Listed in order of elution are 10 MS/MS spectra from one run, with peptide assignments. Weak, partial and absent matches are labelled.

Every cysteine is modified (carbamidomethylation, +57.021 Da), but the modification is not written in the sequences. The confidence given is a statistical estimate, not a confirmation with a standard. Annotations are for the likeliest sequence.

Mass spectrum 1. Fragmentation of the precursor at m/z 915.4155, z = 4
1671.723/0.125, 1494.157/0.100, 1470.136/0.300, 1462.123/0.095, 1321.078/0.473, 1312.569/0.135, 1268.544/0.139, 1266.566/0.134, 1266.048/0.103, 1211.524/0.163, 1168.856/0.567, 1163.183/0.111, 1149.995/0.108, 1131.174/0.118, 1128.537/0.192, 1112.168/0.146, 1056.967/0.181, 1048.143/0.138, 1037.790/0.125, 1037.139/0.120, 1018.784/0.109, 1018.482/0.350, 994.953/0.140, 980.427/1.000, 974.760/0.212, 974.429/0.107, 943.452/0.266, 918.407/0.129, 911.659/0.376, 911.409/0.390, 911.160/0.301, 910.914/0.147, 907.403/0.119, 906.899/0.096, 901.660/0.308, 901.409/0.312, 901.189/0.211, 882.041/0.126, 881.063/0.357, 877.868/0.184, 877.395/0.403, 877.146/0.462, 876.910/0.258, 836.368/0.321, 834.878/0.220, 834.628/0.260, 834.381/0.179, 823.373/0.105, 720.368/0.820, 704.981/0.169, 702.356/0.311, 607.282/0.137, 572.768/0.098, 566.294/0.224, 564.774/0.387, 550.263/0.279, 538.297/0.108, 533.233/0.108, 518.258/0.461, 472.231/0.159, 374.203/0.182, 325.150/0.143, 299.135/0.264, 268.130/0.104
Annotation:
y4: 374.203
y6: 518.258
y10: 943.452
y10^2+: 472.231
y12: 1128.537
y12^2+: 564.774
y18: 1671.723
y18^2+: 836.368
y22^2+: 1056.967
y22^3+: 704.981
y24^2+: 1149.995
y28^2+: 1321.078
y28^3+: 881.063
y31^2+: 1470.136
y31^3+: 980.427
y33^3+: 1037.139
y35^3+: 1112.168
y36^3+: 1131.174
y37^3+: 1168.856
b3: 268.130
b4: 325.150
b6: 550.263
b7: 607.282
b8: 720.368
b11: 1018.482
b27^2+: 1266.048
y14-H2O: 1312.569
b6-NH3: 533.233
b8-H2O: 702.356
prec-H2O^4+: 910.914
prec-NH3^4+: 911.160
P(+15.99)GQ internal: 299.135
P(+15.99)GPQGL internal: 566.294
prec-NH3^4+ isotope: 911.409
prec-NH3^4+ 2nd isotope: 911.659
Sequence: GPP(+15.99)GPQGLP(+15.99)GQP(+15.99)GTAGEP(+15.99)GRDGNP(+15.99)GSDGQPGRDGSP(+15.99)GGK (35%); alternatively other (65%)

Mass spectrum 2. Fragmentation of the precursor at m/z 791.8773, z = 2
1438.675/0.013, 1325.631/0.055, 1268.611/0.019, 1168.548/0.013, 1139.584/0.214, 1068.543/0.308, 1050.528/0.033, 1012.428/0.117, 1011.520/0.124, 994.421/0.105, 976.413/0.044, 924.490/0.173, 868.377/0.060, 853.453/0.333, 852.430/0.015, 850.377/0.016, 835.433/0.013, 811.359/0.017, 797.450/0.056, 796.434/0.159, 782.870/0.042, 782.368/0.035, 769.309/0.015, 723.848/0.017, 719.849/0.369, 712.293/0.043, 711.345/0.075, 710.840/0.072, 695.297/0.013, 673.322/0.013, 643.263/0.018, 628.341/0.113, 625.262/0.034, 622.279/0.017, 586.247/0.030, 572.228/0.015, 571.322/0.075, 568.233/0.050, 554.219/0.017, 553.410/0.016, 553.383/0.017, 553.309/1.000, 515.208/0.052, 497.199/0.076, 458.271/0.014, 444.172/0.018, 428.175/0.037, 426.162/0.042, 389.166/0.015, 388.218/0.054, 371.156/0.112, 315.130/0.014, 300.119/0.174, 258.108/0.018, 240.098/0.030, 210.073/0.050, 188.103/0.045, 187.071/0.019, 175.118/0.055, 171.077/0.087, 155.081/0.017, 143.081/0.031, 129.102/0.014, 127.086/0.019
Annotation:
y1: 175.118
y4: 458.271
y5: 571.322
y6: 628.341
y8: 796.434
y9: 853.453
y10: 924.490
y11: 1011.520
y12: 1068.543
y13: 1139.584
y14: 1268.611
y15: 1325.631
y16: 1438.675
y16^2+: 719.849
b3: 258.108
b4: 315.130
b5: 444.172
b6: 515.208
b7: 572.228
b13: 1012.428
y12-H2O: 1050.528
y16-H2O^2+: 710.840
b3-H2O: 240.098
b5-H2O: 426.162
b6-H2O: 497.199
b7-H2O: 554.219
b9-H2O: 712.293
b10-H2O: 769.309
b13-H2O: 994.421
prec-H2O^2+: 782.870
GP-CO internal: 127.086
P(+15.99)G-CO internal: 143.081
GP internal: 155.081
P(+15.99)G internal: 171.077
GE internal: 187.071
P(+15.99)GE internal: 300.119
P(+15.99)GEA internal: 371.156
P(+15.99)GEAG internal: 428.175
y16-H2O^2+ isotope: 711.345
Sequence: GSP(+15.99)GEAGSAGPAGP(+15.99)P(+15.99)GLR (75%); alternatively other (25%)

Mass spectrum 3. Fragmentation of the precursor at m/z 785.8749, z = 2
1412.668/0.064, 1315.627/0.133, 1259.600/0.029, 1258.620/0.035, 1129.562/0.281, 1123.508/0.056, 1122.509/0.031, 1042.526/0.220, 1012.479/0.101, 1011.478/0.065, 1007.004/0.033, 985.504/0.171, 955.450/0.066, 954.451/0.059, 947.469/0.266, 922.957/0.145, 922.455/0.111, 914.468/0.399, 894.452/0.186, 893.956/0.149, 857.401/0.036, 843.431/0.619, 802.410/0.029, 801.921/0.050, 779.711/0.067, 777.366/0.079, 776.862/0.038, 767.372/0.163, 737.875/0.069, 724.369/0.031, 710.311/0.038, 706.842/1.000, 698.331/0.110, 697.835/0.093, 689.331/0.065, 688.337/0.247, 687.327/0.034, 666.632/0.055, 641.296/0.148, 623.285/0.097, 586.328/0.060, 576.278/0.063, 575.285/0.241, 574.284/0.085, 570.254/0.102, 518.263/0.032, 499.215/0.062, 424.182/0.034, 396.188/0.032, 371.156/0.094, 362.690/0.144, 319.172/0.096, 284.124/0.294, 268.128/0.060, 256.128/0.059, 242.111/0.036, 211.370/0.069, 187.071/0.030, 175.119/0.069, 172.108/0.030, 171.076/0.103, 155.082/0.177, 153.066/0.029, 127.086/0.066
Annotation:
y1: 175.119
y3: 319.172
y6: 586.328
y9: 843.431
y10: 914.468
y11: 985.504
y12: 1042.526
y13: 1129.562
y15: 1315.627
y16: 1412.668
y16^2+: 706.842
b3: 256.128
y16-H2O^2+: 697.835
y16-NH3^2+: 698.331
b5-H2O: 424.182
b9-H2O: 710.311
prec-H2O^2+: 776.862
prec-NH3^2+: 777.366
PG-CO internal: 127.086
PG internal: 155.082
GP(+15.99) internal: 171.076
GE internal: 187.071
AGP(+15.99) internal: 242.111
PGE internal: 284.124
PGES internal: 371.156
PGESGA internal: 499.215
Sequence: GTPGESGAAGP(+15.99)SGPIGSR (70%); alternatively other (30%)

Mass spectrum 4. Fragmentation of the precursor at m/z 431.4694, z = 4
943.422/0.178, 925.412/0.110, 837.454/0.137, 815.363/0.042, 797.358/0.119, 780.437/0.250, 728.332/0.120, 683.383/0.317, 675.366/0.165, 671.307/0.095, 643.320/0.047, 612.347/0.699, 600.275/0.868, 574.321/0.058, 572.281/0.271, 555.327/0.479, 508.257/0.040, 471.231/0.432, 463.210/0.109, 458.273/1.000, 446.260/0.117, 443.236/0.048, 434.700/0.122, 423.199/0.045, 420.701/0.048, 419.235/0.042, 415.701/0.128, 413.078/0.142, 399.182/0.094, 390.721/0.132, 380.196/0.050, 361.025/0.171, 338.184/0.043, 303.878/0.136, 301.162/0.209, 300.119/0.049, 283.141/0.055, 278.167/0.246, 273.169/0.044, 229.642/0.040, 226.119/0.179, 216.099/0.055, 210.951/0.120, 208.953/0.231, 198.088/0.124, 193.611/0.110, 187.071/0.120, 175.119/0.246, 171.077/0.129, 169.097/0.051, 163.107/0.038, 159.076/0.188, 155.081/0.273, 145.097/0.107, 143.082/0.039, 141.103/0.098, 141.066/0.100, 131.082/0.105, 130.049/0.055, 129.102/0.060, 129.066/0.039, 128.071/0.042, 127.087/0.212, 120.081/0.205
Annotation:
y1: 175.119
y4: 458.273
y4^2+: 229.642
y5: 555.327
y5^2+: 278.167
y6: 612.347
y7: 683.383
y8: 780.437
y8^2+: 390.721
y9: 837.454
y9^2+: 419.235
b3: 301.162
b5: 471.231
b6: 600.275
b7: 671.307
b8: 728.332
b9: 815.363
b11: 943.422
b9-H2O: 797.358
b9-H2O^2+: 399.182
b10-H2O^2+: 434.700
b11-H2O: 925.412
b11-H2O^2+: 463.210
a3: 273.169
a5: 443.236
a6: 572.281
a7: 643.320
GP-CO internal: 127.087
AG internal: 129.066
SA-CO internal: 131.082
SA-H2O internal: 141.066
PA-CO internal: 141.103
P(+15.99)G-CO internal: 143.082
GP internal: 155.081
SA internal: 159.076
PA internal: 169.097
P(+15.99)G internal: 171.077
GE internal: 187.071
AGS-H2O internal: 198.088
AGS internal: 216.099
AGP internal: 226.119
GPAG internal: 283.141
P(+15.99)GE internal: 300.119
Sequence: RGSP(+15.99)GEAGSAGPAGPP(+15.99)GLR (70%); alternatively other (30%)

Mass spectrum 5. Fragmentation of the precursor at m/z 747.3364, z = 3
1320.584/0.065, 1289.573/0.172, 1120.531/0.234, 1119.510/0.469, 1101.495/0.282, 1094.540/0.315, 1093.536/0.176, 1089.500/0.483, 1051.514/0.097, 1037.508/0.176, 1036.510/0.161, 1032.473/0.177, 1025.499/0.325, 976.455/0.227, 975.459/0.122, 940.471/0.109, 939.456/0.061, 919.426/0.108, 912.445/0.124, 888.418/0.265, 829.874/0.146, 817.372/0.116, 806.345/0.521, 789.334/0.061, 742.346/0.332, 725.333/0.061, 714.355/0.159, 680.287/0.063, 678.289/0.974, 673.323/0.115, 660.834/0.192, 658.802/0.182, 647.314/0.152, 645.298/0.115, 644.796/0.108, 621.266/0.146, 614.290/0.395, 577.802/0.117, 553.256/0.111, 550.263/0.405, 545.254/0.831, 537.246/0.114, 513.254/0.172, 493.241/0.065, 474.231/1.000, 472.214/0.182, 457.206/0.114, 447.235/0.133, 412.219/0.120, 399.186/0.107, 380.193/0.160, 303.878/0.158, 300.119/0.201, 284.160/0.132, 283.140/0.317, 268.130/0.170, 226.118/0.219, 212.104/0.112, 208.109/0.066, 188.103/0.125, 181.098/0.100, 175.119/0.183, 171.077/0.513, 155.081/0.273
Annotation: no ion series assigned
Sequence: unassigned

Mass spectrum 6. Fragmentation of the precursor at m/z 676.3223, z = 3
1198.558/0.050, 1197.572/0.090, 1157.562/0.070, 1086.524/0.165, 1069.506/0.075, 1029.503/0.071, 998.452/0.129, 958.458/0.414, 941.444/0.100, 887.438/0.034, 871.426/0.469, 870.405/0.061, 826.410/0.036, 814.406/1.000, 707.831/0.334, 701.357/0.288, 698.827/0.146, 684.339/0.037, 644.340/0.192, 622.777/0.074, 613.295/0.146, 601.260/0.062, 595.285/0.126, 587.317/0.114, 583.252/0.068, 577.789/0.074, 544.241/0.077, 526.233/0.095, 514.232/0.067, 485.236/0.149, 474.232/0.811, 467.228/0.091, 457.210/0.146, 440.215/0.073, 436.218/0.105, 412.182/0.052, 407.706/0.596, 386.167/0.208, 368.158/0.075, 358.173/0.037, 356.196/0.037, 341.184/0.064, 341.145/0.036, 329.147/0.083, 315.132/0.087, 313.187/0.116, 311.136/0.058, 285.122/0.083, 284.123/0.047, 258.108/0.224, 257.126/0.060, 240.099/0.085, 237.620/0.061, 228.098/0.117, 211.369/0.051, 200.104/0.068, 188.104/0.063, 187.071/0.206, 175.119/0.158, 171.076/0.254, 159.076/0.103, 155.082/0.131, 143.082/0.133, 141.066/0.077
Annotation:
y1: 175.119
y4: 474.232
y4^2+: 237.620
y5: 587.317
y6: 644.340
y7: 701.357
y8: 814.406
y8^2+: 407.706
y9: 871.426
y9^2+: 436.218
y10: 958.458
y11: 1029.503
y12: 1086.524
y13: 1157.562
y16^2+: 707.831
b2: 187.071
b3: 258.108
b4: 315.132
b5: 386.167
b6: 485.236
b8: 613.295
b11: 870.405
b12: 941.444
b13: 998.452
b14: 1069.506
y4-NH3: 457.210
y7-NH3: 684.339
y16-H2O^2+: 698.827
b3-H2O: 240.099
b5-H2O: 368.158
b6-H2O: 467.228
b8-H2O: 595.285
a2: 159.076
a5: 358.173
P(+15.99)G-CO internal: 143.082
P(+15.99)G internal: 171.076
AGA internal: 200.104
GP(+15.99)G internal: 228.098
GP(+15.99)GG internal: 285.122
EAGA internal: 329.147
VGAP(+15.99) internal: 341.184
Sequence: GEAGAVGAP(+15.99)GSAGASGP(+15.99)GGLP(+15.99)GER (70%); alternatively other (30%)

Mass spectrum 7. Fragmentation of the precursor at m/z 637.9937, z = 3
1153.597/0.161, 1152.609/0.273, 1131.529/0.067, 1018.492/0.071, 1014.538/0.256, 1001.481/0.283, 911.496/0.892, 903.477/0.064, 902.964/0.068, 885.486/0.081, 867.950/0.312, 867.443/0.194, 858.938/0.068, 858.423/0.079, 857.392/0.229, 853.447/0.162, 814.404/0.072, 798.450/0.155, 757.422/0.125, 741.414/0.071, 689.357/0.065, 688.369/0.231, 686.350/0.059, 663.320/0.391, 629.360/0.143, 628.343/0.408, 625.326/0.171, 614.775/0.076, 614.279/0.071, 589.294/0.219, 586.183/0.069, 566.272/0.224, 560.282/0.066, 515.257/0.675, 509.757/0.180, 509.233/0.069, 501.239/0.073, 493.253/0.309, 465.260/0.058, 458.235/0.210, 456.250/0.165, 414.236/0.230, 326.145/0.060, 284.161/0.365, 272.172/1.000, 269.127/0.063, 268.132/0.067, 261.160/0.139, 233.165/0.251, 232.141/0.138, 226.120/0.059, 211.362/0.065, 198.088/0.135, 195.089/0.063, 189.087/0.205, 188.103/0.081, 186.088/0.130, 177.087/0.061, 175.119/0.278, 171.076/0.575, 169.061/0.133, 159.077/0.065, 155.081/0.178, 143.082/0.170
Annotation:
y1: 175.119
y2: 232.141
y4: 458.235
y5: 515.257
y6: 628.343
y8: 798.450
y9: 911.496
y9^2+: 456.250
y12: 1152.609
y13^2+: 625.326
b2: 195.089
b5: 493.253
b7: 663.320
b11: 1001.481
b11^2+: 501.239
a5: 465.260
P(+15.99)GP internal: 268.132
GLP(+15.99) internal: 284.161
P(+15.99)GPP(+15.99)GA internal: 509.233
Sequence: GHQGLP(+15.99)GPP(+15.99)GAP(+15.99)GLIGPEGR (70%); alternatively other (30%)

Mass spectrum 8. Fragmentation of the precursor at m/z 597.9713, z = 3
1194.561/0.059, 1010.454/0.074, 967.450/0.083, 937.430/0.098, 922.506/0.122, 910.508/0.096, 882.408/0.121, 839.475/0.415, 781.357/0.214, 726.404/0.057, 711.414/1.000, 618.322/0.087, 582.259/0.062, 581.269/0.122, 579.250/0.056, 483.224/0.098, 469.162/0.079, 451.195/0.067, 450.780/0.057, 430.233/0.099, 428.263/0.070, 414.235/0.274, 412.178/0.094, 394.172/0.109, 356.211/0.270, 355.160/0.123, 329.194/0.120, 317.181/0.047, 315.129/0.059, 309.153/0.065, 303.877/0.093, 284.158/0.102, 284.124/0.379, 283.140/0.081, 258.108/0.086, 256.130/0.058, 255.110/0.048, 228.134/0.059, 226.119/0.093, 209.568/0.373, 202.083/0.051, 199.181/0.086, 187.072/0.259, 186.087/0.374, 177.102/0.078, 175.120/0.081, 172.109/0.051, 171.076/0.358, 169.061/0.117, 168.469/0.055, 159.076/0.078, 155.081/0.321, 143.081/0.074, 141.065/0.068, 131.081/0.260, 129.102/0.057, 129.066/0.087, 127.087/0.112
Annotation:
y1: 175.120
y3: 329.194
y4: 428.263
y7: 711.414
y7^2+: 356.211
y9: 839.475
y10: 910.508
b2: 186.087
b9: 882.408
b11: 1010.454
b2-NH3: 169.061
b5-NH3: 469.162
b6-H2O: 581.269
b6-NH3: 582.259
GEA internal: 258.108
PGE internal: 284.124
GEAG internal: 315.129
PGEA internal: 355.160
PGEAGA internal: 483.224
Sequence: QGDQGIPGEAGAP(+15.99)GLVGPR (70%); alternatively other (30%)

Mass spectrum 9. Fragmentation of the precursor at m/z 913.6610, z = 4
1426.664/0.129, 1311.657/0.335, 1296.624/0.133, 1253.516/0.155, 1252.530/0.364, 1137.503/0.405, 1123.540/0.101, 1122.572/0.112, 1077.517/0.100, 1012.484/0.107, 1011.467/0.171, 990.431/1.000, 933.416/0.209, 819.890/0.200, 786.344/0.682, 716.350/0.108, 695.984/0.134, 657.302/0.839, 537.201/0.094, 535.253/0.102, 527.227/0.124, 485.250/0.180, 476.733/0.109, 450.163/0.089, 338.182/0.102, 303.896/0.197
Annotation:
y2: 338.182
y3: 485.250
y5: 657.302
y6: 786.344
y7: 933.416
y8: 990.431
y9: 1137.503
y10: 1252.530
b6-H2O: 527.227
PP(+15.99)GPP(+15.99)G internal: 535.253
Sequence: GSQGSQGPAGPP(+15.99)GPP(+15.99)GPPGPP(+15.99)GVSGGGYDFGFEGDFYR (5%); alternatively GSQGSQGPAGPP(+15.99)GPP(+15.99)GPP(+15.99)GPPGVSGGGYDFGFEGDFYR (5%); alternatively GSQGSQGPAGPPGPP(+15.99)GPP(+15.99)GPP(+15.99)GVSGGGYDFGFEGDFYR (5%); alternatively GSQGSQGPAGPP(+15.99)GPPGPP(+15.99)GPP(+15.99)GVSGGGYDFGFEGDFYR (5%); alternatively other (80%)

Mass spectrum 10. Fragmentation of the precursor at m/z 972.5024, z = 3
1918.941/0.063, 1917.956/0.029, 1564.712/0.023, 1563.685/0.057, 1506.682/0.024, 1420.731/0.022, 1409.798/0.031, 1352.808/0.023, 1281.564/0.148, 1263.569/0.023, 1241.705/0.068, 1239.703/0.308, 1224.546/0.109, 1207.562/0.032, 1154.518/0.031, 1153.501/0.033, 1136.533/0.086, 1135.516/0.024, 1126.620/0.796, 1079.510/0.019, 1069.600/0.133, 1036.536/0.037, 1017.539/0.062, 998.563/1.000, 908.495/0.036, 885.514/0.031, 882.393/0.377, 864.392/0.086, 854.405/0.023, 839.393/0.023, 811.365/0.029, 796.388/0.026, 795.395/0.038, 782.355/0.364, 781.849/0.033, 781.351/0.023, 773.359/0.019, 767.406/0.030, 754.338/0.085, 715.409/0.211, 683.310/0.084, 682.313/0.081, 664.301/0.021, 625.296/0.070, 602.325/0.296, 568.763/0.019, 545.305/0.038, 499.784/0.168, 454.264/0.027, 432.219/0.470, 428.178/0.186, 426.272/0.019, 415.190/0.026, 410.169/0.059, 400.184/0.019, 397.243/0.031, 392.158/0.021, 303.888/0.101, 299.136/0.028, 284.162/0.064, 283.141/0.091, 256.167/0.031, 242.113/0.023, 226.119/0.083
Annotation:
y4: 432.219
y5: 545.305
y6: 602.325
y7: 715.409
y9: 885.514
y10: 998.563
y10^2+: 499.784
y11: 1069.600
y12: 1126.620
y13: 1239.703
y15: 1409.798
y22^2+: 1017.539
b3: 242.113
b4: 299.136
b5: 428.178
b9: 754.338
b10: 811.365
b11: 882.393
b14: 1153.501
b15: 1224.546
b16: 1281.564
b18: 1506.682
b19: 1563.685
y4-NH3: 415.190
y32-H2O^2+: 1420.731
b5-H2O: 410.169
b11-H2O: 864.392
b16-H2O: 1263.569
a5: 400.184
a11: 854.405
PQ internal: 226.119
GPQ internal: 283.141
P(+15.99)GI internal: 284.162
P(+15.99)GIL internal: 397.243
P(+15.99)GILG internal: 454.264
Sequence: GPSGEPGTAGAP(+15.99)GTAGPQGLLGAP(+15.99)GILGLP(+15.99)GSR (70%); alternatively other (30%)

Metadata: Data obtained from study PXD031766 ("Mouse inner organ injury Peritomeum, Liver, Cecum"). The sample under study is from Mus musculus. NHS-EZ-LINK biotin-labeled matrix pulled down with streptavidin; FASP digestion with Lys-C and trypsin; nano-LC C18 (HSS T3, 105 min gradient) on Q Exactive HF, data-dependent top 10, label-free quantification. Proteins were digested with trypsin. Setup: Q Exactive HF, HCD.